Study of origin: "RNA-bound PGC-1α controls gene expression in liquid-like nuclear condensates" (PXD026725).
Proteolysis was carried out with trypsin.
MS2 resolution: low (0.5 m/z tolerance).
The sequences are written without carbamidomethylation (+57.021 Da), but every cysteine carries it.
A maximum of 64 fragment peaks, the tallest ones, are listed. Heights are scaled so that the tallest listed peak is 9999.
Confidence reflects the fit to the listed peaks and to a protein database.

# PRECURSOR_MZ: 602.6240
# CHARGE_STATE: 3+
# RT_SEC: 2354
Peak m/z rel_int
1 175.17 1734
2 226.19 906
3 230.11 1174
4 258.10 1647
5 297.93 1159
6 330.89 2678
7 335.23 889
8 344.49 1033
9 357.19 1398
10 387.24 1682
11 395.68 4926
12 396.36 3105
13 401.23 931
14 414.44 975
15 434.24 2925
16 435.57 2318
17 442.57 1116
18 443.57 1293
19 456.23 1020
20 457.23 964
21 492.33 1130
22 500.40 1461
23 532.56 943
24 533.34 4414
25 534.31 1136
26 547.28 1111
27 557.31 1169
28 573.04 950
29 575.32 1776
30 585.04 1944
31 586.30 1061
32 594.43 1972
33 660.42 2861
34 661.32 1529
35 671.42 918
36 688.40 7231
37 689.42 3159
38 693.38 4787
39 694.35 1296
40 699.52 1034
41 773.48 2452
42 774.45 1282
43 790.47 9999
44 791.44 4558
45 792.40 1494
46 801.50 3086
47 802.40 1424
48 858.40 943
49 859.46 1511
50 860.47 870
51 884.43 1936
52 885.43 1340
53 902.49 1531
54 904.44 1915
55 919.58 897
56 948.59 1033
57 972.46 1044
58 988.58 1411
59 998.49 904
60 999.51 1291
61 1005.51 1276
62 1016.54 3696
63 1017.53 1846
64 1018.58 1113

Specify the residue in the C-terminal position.
R = arginine.

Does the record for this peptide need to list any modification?
The answer is no.

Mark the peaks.
175.17 y1+ +R | 335.23 y2+ +C | 434.24 y3+ +V | 533.34 y4+ +V | 693.38 y5+ +C | 790.47 y6+ +P | 395.68 y6++ | 904.44 y7+ +N | 1005.51 y8+ +T | 575.32 b6+ | 801.50 b8+ +II | 401.23 b8++ | 902.49 b9+ +T | 1016.54 b10+ +N | 998.49 b10-H2O+ | 547.28 a6+ | 557.31 b6-H2O+ or b11++ | 688.40 b7+ or y12++ | 534.31 y4+ 13C | 694.35 y5+ 13C | 791.44 y6+ 13C | 802.40 b8+ 13C | 1017.53 b10+ 13C

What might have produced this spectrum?
CGGRGSIITNPCVVCR [99%]

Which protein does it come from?
DnaJ homolog subfamily A member 3, mitochondrial (Dnaja3, Q99M87), residues 278 to 293.

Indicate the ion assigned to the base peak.
The m/z 790.47 peak is y6+, meaning the last 6 residues (PCVVCR), charge 1+.

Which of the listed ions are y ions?
y1, y2, y3, y4, y5, y6, y7 and y8.